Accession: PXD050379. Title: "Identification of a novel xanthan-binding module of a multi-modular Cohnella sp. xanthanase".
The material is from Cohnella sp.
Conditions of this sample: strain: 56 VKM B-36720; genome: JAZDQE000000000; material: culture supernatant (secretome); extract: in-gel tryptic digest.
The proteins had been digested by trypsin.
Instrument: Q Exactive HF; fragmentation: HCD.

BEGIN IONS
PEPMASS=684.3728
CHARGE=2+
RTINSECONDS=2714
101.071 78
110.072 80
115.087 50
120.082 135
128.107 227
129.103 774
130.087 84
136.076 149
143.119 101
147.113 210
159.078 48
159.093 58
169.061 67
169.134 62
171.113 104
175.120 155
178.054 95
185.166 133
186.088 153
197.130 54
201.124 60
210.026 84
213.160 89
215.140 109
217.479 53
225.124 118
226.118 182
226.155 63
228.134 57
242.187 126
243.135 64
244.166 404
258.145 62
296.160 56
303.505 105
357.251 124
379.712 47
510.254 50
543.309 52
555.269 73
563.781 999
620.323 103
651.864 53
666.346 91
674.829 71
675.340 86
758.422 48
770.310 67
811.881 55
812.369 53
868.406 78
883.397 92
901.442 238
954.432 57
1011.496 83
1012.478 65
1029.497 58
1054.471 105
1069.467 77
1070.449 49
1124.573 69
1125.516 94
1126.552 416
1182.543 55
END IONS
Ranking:
1. KLPQGWDADLPK, 99%
Elemental formula: C63H98N16O18
Calculated mass: 1366.7245 Da
Explained intensity: 51%
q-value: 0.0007
From protein: Transketolase (tkt, A0ABT6TK61)
Location: 341-352
Order taken from the database: G5-D7, A8-D9
Fragment annotation: immonium Q 101.07, y1-H2O+ 129.10, y1-NH3+ 130.09, y1+ 147.11, immonium W 159.09, y2-H2O+ 226.16, b2+ 242.19, y2+ 244.17, y3+ 357.25, y5+ 543.31, y10-NH3++ 555.27, y10++ 563.78, y11++ 620.32, y8+ 901.44, b9+ 1011.50, y9-NH3+ 1012.48, y9+ 1029.50, b10+ 1124.57, y10+ 1126.55